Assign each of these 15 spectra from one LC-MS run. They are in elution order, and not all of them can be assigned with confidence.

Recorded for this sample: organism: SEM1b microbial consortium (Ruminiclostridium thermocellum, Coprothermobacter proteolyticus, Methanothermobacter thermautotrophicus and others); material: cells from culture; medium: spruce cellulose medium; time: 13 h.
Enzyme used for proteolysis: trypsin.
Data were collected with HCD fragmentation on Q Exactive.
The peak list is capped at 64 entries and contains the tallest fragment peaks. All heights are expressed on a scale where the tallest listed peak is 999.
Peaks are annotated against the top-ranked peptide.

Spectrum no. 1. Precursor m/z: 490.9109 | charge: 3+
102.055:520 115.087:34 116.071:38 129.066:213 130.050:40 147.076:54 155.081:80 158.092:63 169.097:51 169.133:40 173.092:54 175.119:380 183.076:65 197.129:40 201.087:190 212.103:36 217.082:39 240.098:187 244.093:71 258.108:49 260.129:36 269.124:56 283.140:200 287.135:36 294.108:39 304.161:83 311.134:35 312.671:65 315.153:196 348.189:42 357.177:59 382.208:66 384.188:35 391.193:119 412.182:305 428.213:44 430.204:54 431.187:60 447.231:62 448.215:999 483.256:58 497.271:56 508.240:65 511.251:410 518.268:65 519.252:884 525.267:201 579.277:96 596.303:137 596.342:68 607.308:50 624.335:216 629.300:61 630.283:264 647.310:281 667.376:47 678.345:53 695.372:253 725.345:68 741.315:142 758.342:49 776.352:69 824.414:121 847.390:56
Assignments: 175.119 is y1 | 304.161 is y2 | 391.193 is y3 | 448.215 is y4 | 519.252 is y5 | 260.129 is y5^2 | 647.310 is y6 | 776.352 is y7 | 847.390 is y8 | 197.129 is b2 | 382.208 is b4 | 511.251 is b5 | 624.335 is b6 | 695.372 is b7 | 824.414 is b8 | 158.092 is y1-NH3 | 287.135 is y2-NH3 | 430.204 is y4-H2O | 431.187 is y4-NH3 | 629.300 is y6-H2O | 630.283 is y6-NH3 | 315.153 is y6-H2O^2 | 758.342 is y7-H2O | 607.308 is b6-NH3 | 678.345 is b7-NH3 | 169.133 is a2 | 483.256 is a5 | 596.342 is a6 | 667.376 is a7 | 129.066 is int AG | 169.097 is int PA | 173.092 is int AE-CO | 183.076 is int AE-H2O | 201.087 is int AE | 217.082 is int SQ(+0.98) | 240.098 is int EQ-H2O | 244.093 is int NE | 258.108 is int EQ | 283.140 is int PAN | 357.177 is int NEL | 412.182 is int PANE | 428.213 is int ANEL | 525.267 is int PANEL | 596.303 is int PANELA | 102.055 is immonium E
Best hit: VPANELAEQAGSQ(+0.98)R - 0.99
PTMs: deamidation on Q13
Formula: C60H99N19O24
Precursor error: -0.1 ppm
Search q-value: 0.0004

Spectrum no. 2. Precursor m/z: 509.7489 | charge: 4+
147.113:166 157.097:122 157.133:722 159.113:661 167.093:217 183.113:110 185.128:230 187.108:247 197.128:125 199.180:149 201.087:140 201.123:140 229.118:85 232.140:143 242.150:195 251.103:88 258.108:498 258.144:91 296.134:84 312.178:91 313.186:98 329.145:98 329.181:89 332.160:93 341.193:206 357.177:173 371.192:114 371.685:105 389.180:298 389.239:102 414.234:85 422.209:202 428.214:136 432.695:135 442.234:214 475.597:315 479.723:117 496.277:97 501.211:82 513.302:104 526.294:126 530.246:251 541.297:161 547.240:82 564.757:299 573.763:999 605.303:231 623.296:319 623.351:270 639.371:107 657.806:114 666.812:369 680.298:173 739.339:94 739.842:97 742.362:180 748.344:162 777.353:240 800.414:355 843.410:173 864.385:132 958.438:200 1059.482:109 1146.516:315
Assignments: 147.113 is y1 | 341.193 is y2 | 605.303 is y4 | 742.362 is y5 | 371.685 is y5^2 | 843.410 is y6 | 422.209 is y6^2 | 958.438 is y7 | 479.723 is y7^2 | 1059.482 is y8 | 530.246 is y8^2 | 1146.516 is y9 | 573.763 is y9^2 | 623.296 is y10^2 | 666.812 is y11^2 | 748.344 is y12^2 | 185.128 is b2 | 242.150 is b3 | 313.186 is b4 | 442.234 is b5 | 541.297 is b6 | 564.757 is y9-H2O^2 | 657.806 is y11-H2O^2 | 739.339 is y12-H2O^2 | 157.133 is a2 | 414.234 is a5 | 513.302 is a6 | 159.113 is int SV-CO | 187.108 is int SV | 201.087 is int AE | 201.123 is int EV-CO | 229.118 is int EV | 251.103 is int YS | 258.108 is int GAE | 296.134 is int TH(+57.02) | 357.177 is int GAEV | 371.192 is int LGAE | 739.842 is y12-H2O^2+i
Best hit: ALGAEVYSVSTDTHYTH(+57.02)K - 0.85; or ALGAEVYSVSTDTHYTHK(+57.02) - 0.05
Same sequence; the site is what is uncertain.
PTMs: carbamidomethylation on H17
Formula: C89H134N24O31
Precursor error: +0.9 ppm
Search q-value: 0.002

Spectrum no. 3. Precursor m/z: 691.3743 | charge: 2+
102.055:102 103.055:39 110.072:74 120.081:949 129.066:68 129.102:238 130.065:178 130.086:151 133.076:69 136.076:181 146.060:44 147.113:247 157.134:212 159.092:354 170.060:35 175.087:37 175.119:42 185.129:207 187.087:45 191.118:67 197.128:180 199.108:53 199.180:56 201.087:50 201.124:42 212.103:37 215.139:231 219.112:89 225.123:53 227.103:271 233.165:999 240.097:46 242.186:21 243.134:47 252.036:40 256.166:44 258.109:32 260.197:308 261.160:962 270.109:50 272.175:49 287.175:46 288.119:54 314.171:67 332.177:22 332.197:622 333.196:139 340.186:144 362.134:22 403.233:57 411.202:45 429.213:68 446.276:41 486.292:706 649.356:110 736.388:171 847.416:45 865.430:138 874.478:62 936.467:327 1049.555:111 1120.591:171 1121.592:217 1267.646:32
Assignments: 147.113 is y1 | 260.197 is y2 | 486.292 is y4 | 649.356 is y5 | 736.388 is y6 | 865.430 is y7 | 936.467 is y8 | 1049.555 is y9 | 1120.591 is y10 | 1267.646 is y11 | 261.160 is b2 | 332.197 is b3 | 129.102 is y1-H2O | 130.086 is y1-NH3 | 242.186 is y2-H2O | 847.416 is y7-H2O | 233.165 is a2 | 157.134 is int AL-CO | 185.129 is int AL | 191.118 is int FA-CO | 199.108 is int PE-CO | 201.087 is int AE | 215.139 is int EL-CO | 219.112 is int FA | 225.123 is int EL-H2O | 227.103 is int PE | 243.134 is int EL | 256.166 is int ALA | 270.109 is int AES-H2O | 288.119 is int AES | 314.171 is int LAE | 340.186 is int PEL | 403.233 is int FALA | 102.055 is immonium E | 120.081 is immonium F | 136.076 is immonium Y | 1121.592 is y10+i
Best hit: LFALAESYPELK with an M+1 precursor - 0.99
PTMs: none
Formula: C66H101N13O19
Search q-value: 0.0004

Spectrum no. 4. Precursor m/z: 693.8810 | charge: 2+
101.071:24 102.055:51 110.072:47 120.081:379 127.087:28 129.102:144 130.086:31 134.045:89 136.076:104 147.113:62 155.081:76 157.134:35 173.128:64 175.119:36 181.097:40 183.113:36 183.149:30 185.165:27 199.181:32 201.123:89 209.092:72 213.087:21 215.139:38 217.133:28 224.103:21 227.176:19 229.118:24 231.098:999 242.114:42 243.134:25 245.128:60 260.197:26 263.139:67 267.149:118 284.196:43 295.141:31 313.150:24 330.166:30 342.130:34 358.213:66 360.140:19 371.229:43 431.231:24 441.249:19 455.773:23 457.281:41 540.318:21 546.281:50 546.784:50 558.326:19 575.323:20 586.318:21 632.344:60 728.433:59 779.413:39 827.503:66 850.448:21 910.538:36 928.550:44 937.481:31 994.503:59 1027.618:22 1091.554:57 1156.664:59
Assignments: 134.045 is y1 | 231.098 is y2 | 360.140 is y3 | 371.229 is b3 | 728.433 is b6 | 827.503 is b7 | 928.550 is b8 | 1027.618 is b9 | 1156.664 is b10 | 213.087 is y2-H2O | 342.130 is y3-H2O | 910.538 is b8-H2O | 455.773 is b8-H2O^2 | 173.128 is int VT-CO | 183.113 is int VT-H2O | 201.123 is int VT | 215.139 is int IE-CO | 217.133 is int PF-CO | 229.118 is int VE | 243.134 is int IE | 245.128 is int PF | 330.166 is int TVE | 358.213 is int PFL | 457.281 is int PFLV | 558.326 is int PFLVT | 102.055 is immonium E | 120.081 is immonium F
Best hit: KIEPFLVTVEPD - 0.99
PTMs: none
Formula: C65H103N13O20
Precursor error: +2.3 ppm
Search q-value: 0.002

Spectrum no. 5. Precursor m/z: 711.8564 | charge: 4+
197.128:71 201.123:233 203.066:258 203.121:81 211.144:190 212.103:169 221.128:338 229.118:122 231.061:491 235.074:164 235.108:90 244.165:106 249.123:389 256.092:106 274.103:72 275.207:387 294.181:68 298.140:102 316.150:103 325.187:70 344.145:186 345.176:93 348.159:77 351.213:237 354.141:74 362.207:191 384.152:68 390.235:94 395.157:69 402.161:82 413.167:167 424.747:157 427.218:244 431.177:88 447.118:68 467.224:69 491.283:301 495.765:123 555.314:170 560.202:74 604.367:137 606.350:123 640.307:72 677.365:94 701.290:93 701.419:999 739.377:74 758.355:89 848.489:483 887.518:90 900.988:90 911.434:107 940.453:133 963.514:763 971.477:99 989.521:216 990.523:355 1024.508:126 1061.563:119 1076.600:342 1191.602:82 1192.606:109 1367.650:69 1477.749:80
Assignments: 275.207 is y2 | 390.235 is y3 | 491.283 is y4 | 604.367 is y5 | 701.419 is y6 | 351.213 is y6^2 | 848.489 is y7 | 424.747 is y7^2 | 963.514 is y8 | 1076.600 is y9 | 1477.749 is y13 | 739.377 is y13^2 | 900.988 is y16^2 | 231.061 is b2 | 344.145 is b3 | 431.177 is b4 | 1367.650 is b12 | 413.167 is b4-H2O | 560.202 is b5-H2O | 203.066 is a2 | 316.150 is a3 | 201.123 is int LS | 211.144 is int PI | 229.118 is int DL | 235.074 is int SM(+15.99) | 256.092 is int N(+0.98)GT-H2O | 274.103 is int N(+0.98)GT | 345.176 is int TDK | 348.159 is int LSM(+15.99) | 354.141 is int SEH | 402.161 is int N(+0.98)GTQ | 427.218 is int PITD | 467.224 is int LSEH | 555.314 is int PITDK
Best hit: DDLSM(+15.99)LSEHPIIN(+0.98)GTQIDFPITDKK - 0.80; or DDLSM(+15.99)LSEHPIINGTQ(+0.98)IDFPITDKK - 0.15
Same sequence; the site is what is uncertain.

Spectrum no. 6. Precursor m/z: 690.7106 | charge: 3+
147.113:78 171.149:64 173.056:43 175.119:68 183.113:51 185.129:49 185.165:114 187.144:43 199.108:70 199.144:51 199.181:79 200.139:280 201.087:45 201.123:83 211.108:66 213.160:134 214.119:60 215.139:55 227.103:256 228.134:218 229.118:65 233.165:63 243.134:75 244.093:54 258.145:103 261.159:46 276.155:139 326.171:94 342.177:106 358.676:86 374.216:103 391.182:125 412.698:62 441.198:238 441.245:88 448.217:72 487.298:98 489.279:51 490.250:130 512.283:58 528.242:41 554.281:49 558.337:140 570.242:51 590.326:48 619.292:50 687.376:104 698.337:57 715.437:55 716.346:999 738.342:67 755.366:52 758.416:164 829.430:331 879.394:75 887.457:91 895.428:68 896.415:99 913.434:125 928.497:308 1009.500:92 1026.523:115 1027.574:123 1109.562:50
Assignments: 147.113 is y1 | 276.155 is y2 | 391.182 is y3 | 490.250 is y4 | 619.292 is y5 | 716.346 is y6 | 358.676 is y6^2 | 829.430 is y7 | 928.497 is y8 | 1027.574 is y9 | 228.134 is b2 | 258.145 is y2-H2O | 698.337 is y6-H2O | 211.108 is b2-NH3 | 200.139 is a2 | 171.149 is int VV-CO | 185.129 is int AL | 185.165 is int LV-CO | 199.108 is int PE-CO | 199.144 is int VV | 201.123 is int EV-CO | 213.160 is int LV | 227.103 is int PE | 229.118 is int EV | 326.171 is int PEV | 441.198 is int PEVD | 570.242 is int PEVDE
Best hit: NLKVADESALVVLPEVDEK with an M+2 precursor - 0.90; or N(+0.98)LKVADESALVVLPEVDEK with an M+1 precursor - 0.10
Deamidation and a 13C precursor both add about 1 Da.
PTMs: none
Formula: C91H154N22O32
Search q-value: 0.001

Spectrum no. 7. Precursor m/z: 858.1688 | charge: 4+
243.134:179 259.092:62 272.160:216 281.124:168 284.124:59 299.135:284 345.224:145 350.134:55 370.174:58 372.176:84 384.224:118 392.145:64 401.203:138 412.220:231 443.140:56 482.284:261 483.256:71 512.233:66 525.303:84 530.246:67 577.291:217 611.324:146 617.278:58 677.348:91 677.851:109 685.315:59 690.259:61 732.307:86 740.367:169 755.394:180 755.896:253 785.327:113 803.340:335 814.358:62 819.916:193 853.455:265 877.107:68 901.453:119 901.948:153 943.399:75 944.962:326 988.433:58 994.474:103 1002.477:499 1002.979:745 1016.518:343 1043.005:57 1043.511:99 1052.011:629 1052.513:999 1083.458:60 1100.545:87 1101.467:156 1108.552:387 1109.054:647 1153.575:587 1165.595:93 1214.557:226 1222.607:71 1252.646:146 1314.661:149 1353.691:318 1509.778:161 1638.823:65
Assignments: 345.224 is y3 | 482.284 is y4 | 611.324 is y5 | 740.367 is y6 | 853.455 is y7 | 1016.518 is y8 | 1153.575 is y9 | 577.291 is y9^2 | 1252.646 is y10 | 1353.691 is y11 | 677.348 is y11^2 | 1509.778 is y13 | 755.394 is y13^2 | 1638.823 is y14 | 819.916 is y14^2 | 901.453 is y15^2 | 944.962 is y16^2 | 1002.477 is y17^2 | 1052.011 is y18^2 | 1108.552 is y19^2 | 272.160 is b3 | 401.203 is b4 | 530.246 is b5 | 617.278 is b6 | 732.307 is b7 | 803.340 is b8 | 1101.467 is b11 | 1214.557 is b12 | 1043.005 is y18-H2O^2 | 512.233 is b5-H2O | 785.327 is b8-H2O | 1083.458 is b11-H2O | 243.134 is int IE | 259.092 is int EE | 281.124 is int PSN-H2O | 284.124 is int N(+0.98)AP | 299.135 is int PSN | 350.134 is int YEG | 370.174 is int APSN | 372.176 is int IEE | 412.220 is int PSNI | 525.303 is int PSNII | 677.851 is y11^2+i | 755.896 is y13^2+i | 901.948 is y15^2+i | 1002.979 is y17^2+i | 1043.511 is y18-H2O^2+i | 1052.513 is y18^2+i | 1109.054 is y19^2+i
Best hit: SAIEESN(+0.98)APSNIIVDSYEGVTVHYLEEHGIR - 0.95
PTMs: deamidation on N7
Formula: C149H229N39O54
Precursor error: +2.6 ppm

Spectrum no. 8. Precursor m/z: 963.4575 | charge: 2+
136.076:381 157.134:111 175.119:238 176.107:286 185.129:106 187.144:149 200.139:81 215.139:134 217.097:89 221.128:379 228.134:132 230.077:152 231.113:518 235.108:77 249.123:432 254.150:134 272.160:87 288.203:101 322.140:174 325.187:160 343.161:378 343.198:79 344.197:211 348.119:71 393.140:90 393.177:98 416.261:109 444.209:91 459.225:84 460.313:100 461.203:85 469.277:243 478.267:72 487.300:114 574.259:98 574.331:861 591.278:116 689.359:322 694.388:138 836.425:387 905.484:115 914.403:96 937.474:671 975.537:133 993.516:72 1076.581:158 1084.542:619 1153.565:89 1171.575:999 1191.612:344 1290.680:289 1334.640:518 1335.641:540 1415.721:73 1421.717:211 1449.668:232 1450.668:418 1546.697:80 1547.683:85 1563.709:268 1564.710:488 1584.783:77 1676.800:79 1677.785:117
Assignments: 175.119 is y1 | 288.203 is y2 | 416.261 is y3 | 487.300 is y4 | 574.331 is y5 | 689.359 is y6 | 836.425 is y7 | 937.474 is y8 | 1084.542 is y9 | 1171.575 is y10 | 1334.640 is y11 | 1449.668 is y12 | 1563.709 is y13 | 1676.800 is y14 | 249.123 is b2 | 591.278 is b5 | 1153.565 is y10-H2O | 231.113 is b2-H2O | 344.197 is b3-H2O | 459.225 is b4-NH3 | 221.128 is a2 | 187.144 is int TL-CO | 200.139 is int LN-CO | 215.139 is int TL | 217.097 is int SF-H2O | 228.134 is int LN | 230.077 is int ND | 235.108 is int SF | 343.161 is int LND | 393.140 is int NDY | 444.209 is int TLND | 136.076 is immonium Y | 1335.641 is y11+i | 1450.668 is y12+i | 1564.710 is y13+i
Best hit: FTLNDYSFTFDSAQIR with an M+1 precursor - 0.99
PTMs: none
Formula: C88H125N21O28
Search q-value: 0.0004

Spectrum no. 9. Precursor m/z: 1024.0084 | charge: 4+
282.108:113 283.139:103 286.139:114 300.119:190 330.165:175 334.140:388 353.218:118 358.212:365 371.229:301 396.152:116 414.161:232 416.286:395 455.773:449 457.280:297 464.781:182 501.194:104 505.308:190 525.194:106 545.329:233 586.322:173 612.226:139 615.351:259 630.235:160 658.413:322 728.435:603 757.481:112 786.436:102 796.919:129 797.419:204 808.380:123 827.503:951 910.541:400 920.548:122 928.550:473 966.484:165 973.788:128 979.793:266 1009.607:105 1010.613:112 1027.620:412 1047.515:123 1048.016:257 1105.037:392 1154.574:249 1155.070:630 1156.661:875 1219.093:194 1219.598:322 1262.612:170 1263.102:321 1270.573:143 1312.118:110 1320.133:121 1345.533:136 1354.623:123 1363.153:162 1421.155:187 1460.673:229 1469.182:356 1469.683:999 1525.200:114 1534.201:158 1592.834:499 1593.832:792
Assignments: 416.286 is y4 | 545.329 is y5 | 658.413 is y6 | 757.481 is y7 | 920.548 is y8 | 1592.834 is y14 | 796.919 is y14^2 | 966.484 is y17^2 | 1048.016 is y18^2 | 1105.037 is y19^2 | 1154.574 is y20^2 | 1219.093 is y21^2 | 1262.612 is y22^2 | 1363.153 is y24^2 | 1469.182 is y26^2 | 979.793 is y26^3 | 371.229 is b3 | 615.351 is b5 | 728.435 is b6 | 827.503 is b7 | 928.550 is b8 | 464.781 is b8^2 | 1027.620 is b9 | 1156.661 is b10 | 1354.623 is y24-NH3^2 | 1460.673 is y26-NH3^2 | 1525.200 is y27-NH3^2 | 353.218 is b3-H2O | 910.541 is b8-H2O | 455.773 is b8-H2O^2 | 1009.607 is b9-H2O | 505.308 is b9-H2O^2 | 282.108 is int PDS-H2O | 283.139 is int PGQ | 286.139 is int EGV | 300.119 is int PDS | 330.165 is int TVE | 358.212 is int PFL | 414.161 is int PDSN | 457.280 is int PFLV | 501.194 is int PDSNS | 630.235 is int PDSNSE | 797.419 is y14^2+i | 1010.613 is b9-H2O+i | 1155.070 is y20^2+i | 1219.598 is y21^2+i | 1263.102 is y22^2+i | 1469.683 is y26^2+i | 1593.832 is y14+i
Best hit: KIEPFLVTVEPDSNSEVNYN(+0.98)SHPGQEFNYVIEGVLK - 0.55; or KIEPFLVTVEPDSNSEVNYNSHPGQ(+0.98)EFNYVIEGVLK - 0.15; or KIEPFLVTVEPDSNSEVNYNSHPGQEFN(+0.98)YVIEGVLK - 0.15; or KIEPFLVTVEPDSNSEVN(+0.98)YNSHPGQEFNYVIEGVLK - 0.10
Same sequence; the site is what is uncertain.

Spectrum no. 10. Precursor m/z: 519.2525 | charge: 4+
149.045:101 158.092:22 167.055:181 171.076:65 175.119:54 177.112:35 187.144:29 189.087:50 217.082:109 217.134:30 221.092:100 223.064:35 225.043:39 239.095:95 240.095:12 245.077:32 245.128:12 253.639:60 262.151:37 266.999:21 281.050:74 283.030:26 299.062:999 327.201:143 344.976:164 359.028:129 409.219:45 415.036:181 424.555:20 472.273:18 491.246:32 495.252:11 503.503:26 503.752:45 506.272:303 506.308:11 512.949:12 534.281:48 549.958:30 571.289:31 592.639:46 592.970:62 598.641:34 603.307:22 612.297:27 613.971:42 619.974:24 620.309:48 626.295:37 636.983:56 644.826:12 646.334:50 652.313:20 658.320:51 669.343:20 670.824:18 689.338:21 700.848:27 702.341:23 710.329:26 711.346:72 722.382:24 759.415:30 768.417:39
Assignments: 175.119 is y1 | 262.151 is y2 | 409.219 is y3 | 506.272 is y4 | 253.639 is y4^2 | 710.329 is y6 | 700.848 is y12^2 | 619.974 is y16^3 | 658.320 is y17^3 | 217.082 is b2 | 626.295 is b11^2 | 711.346 is b13^2 | 158.092 is y1-NH3 | 245.128 is y2-NH3 | 646.334 is y6-CH4SO | 759.415 is y7-CH4SO | 702.341 is b13-H2O^2 | 189.087 is a2 | 620.309 is y16^3+i
Best hit: TDEEAKELLALLGM(+15.99)PFSR, carrying a calcium ion in place of two protons (+37.947 Da) at an undetermined site - 0.90

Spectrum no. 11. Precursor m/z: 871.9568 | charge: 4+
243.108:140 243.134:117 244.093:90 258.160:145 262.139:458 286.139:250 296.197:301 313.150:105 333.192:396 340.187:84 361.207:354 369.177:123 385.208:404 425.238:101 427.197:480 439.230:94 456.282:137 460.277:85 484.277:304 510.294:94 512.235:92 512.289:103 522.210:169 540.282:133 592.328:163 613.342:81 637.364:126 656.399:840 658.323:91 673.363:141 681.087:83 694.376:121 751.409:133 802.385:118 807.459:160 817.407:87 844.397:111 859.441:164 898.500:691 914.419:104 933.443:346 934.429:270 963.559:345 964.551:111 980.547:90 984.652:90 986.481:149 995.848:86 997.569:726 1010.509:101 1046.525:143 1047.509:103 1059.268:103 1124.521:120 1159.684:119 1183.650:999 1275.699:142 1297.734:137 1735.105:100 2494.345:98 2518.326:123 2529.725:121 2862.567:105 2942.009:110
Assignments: 262.139 is y2 | 361.207 is y3 | 460.277 is y4 | 656.399 is y6 | 898.500 is y8 | 997.569 is y9 | 1183.650 is y10 | 592.328 is y10^2 | 385.208 is b4 | 484.277 is b5 | 817.407 is b8 | 980.547 is y9-NH3 | 986.481 is b19-NH3^2 | 456.282 is a5 | 243.108 is int NQ | 243.134 is int LE | 244.093 is int EN | 286.139 is int VEG | 296.197 is int PVV | 439.230 is int VNQP | 510.294 is int PVVVD
Best hit: VVEGVTMTSVSAIKDDLENAGAIWVNQPVVVDK with an M+1 precursor - 0.70; or VVEGVTMTSVSAIKDDLEN(+0.98)AGAIWVNQPVVVDK - 0.15
Deamidation and a 13C precursor both add about 1 Da.

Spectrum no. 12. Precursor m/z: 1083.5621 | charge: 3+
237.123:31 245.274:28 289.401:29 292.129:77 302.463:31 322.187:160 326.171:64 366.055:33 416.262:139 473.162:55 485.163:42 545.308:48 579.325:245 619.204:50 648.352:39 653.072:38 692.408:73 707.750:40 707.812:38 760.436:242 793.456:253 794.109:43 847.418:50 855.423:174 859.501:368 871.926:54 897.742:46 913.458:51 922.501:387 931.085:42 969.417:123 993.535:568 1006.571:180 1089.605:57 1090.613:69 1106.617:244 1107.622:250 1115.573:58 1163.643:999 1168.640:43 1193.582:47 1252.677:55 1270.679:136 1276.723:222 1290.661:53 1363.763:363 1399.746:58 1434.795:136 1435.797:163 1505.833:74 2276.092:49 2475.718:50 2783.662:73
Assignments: 416.262 is y4 | 579.325 is y5 | 692.408 is y6 | 793.456 is y7 | 922.501 is y8 | 993.535 is y9 | 1106.617 is y10 | 1163.643 is y11 | 1276.723 is y12 | 1363.763 is y13 | 1434.795 is y14 | 1505.833 is y15 | 322.187 is b3 | 760.436 is b7 | 859.501 is b8 | 1006.571 is b9 | 1107.622 is b10 | 1270.679 is b11 | 871.926 is b16^2 | 1089.605 is b10-H2O | 545.308 is b10-H2O^2 | 1252.677 is b11-H2O | 292.129 is int YQ | 326.171 is int PDI | 1090.613 is b10-H2O+i | 1435.797 is y14+i
Best hit: LAHPDILVFTYQGDGDAASIGLAETLYGAIR with an M+1 precursor - 0.98
PTMs: none
Formula: C147H227N37O46
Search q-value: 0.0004

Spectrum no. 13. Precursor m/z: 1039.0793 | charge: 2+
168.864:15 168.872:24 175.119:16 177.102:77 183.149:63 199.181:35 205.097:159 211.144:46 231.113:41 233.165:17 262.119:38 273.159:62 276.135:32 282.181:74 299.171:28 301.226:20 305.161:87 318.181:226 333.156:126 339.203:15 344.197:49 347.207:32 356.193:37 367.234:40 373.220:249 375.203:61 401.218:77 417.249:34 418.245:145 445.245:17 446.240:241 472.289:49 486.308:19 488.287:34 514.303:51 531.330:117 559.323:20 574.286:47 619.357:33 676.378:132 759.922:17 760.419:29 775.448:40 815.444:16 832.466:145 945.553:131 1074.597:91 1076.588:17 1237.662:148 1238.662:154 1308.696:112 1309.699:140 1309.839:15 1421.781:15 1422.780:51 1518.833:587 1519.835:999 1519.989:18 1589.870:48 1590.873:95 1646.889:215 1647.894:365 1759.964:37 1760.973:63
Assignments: 175.119 is y1 | 775.448 is y7 | 832.466 is y8 | 945.553 is y9 | 1074.597 is y10 | 1237.662 is y11 | 1308.696 is y12 | 1421.781 is y13 | 1518.833 is y14 | 759.922 is y14^2 | 1589.870 is y15 | 1646.889 is y16 | 1759.964 is y17 | 205.097 is b2 | 318.181 is b3 | 488.287 is b5 | 559.323 is b6 | 815.444 is y8-NH3 | 177.102 is a2 | 531.330 is a6 | 276.135 is int AGF | 282.181 is int API | 299.171 is int LGAG | 333.156 is int GAGF | 339.203 is int IGAP | 375.203 is int AGFV | 445.245 is int PIAY | 574.286 is int PIAYE | 760.419 is y14^2+i | 1238.662 is y11+i | 1309.699 is y12+i | 1519.835 is y14+i | 1647.894 is y16+i | 1760.973 is y17+i
Best hit: GFIIGAPIAYELGAGFVP(+15.99)IR - 0.65

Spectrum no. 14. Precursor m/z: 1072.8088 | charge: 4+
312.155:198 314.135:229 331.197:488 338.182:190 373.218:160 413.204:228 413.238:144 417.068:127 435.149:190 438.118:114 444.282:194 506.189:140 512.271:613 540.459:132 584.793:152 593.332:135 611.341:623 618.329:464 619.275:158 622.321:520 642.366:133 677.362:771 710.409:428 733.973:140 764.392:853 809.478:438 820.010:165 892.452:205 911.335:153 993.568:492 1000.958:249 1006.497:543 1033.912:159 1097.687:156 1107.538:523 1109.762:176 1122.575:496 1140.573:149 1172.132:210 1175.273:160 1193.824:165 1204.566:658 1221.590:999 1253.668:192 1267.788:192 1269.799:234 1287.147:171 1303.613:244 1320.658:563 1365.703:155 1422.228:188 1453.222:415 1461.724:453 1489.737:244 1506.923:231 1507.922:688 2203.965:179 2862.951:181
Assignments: 338.182 is y2 | 677.362 is y5 | 764.392 is y6 | 892.452 is y7 | 1006.497 is y8 | 1461.724 is y27^2 | 314.135 is b3 | 413.204 is b4 | 512.271 is b5 | 611.341 is b6 | 710.409 is b7 | 809.478 is b8 | 1140.573 is b11 | 1253.668 is b12 | 1453.222 is y27-NH3^2 | 593.332 is b6-H2O | 1122.575 is b11-H2O | 312.155 is int PDV | 413.238 is int DVVV
Best hit: TPDVVVVVDESLIGAM(+15.99)DVTSGLKEN(+0.98)GILLVNSNQSPEIYR - 0.60; or TPDVVVVVDESLIGAM(+15.99)DVTSGLKENGILLVNSNQSPEIYR with an M+1 precursor - 0.20; or TPDVVVVVDESLIGAM(+15.99)DVTSGLKENGILLVN(+0.98)SNQSPEIYR - 0.10
Deamidation and a 13C precursor both add about 1 Da.

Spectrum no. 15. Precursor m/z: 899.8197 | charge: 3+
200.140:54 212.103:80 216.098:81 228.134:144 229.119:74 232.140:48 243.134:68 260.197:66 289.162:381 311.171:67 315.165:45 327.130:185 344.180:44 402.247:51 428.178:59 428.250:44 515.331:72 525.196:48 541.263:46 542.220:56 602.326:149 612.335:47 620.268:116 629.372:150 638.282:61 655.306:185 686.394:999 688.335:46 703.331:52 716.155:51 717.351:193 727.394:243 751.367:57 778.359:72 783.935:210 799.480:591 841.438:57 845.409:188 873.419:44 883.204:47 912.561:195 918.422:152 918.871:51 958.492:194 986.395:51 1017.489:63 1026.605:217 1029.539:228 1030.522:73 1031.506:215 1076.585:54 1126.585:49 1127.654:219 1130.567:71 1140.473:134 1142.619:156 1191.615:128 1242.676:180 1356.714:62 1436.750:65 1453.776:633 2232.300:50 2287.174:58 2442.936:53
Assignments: 232.140 is y2 | 289.162 is y3 | 402.247 is y4 | 515.331 is y5 | 629.372 is y6 | 686.394 is y7 | 799.480 is y8 | 912.561 is y9 | 1026.605 is y10 | 1127.654 is y11 | 1242.676 is y12 | 1356.714 is y13 | 1453.776 is y14 | 727.394 is y14^2 | 783.935 is y15^2 | 428.250 is b4 | 688.335 is b6 | 918.422 is b8 | 1031.506 is b9 | 1130.567 is b10 | 1126.585 is y21-NH3^2 | 311.171 is b3-H2O | 1436.750 is b13-H2O | 200.140 is int QV-CO | 212.103 is int PN | 216.098 is int SQ | 228.134 is int QV | 229.119 is int VE | 243.134 is int EL | 315.165 is int SQV | 327.130 is int PND | 344.180 is int TEL | 428.178 is int PNDT | 542.220 is int PNDTN | 655.306 is int PNDTNL
Best hit: LSQVEMTELVLPNDTNLLGNLLGGR with an M+1 precursor - 0.99
PTMs: none
Formula: C116H198N32O39S
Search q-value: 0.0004